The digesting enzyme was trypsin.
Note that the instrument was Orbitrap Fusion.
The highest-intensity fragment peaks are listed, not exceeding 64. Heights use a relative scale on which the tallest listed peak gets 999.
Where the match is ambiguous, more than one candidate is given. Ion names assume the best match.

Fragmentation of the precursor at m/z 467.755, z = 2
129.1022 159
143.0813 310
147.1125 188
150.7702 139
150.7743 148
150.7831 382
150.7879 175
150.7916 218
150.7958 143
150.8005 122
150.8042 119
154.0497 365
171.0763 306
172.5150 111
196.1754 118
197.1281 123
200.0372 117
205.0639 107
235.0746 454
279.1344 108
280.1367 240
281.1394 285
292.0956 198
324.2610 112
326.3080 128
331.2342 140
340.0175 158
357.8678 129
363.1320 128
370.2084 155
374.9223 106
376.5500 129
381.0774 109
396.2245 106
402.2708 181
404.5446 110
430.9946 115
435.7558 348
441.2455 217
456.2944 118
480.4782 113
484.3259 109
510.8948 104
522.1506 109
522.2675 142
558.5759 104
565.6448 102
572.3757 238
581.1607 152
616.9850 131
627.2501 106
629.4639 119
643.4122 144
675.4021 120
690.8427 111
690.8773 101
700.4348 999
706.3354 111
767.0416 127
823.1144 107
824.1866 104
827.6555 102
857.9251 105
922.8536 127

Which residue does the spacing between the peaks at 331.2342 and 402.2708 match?
A gap of 71.0366 fits alanine (A), residue mass 71.0371.

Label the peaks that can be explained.
y1+ 147.1125; y3+ 331.2342; y4+ 402.2708; y6+ 572.3757; y7+ 643.4122; y8+ 700.4348; b2+ 235.0746; b3+ 292.0956; b4+ 363.1320; y1-H2O+ 129.1022; b2-CH4SO+ 171.0763; precursor-CH4SO++ 435.7558

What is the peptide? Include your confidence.
SM(ox)GAVAAAIK
Certainty: 99%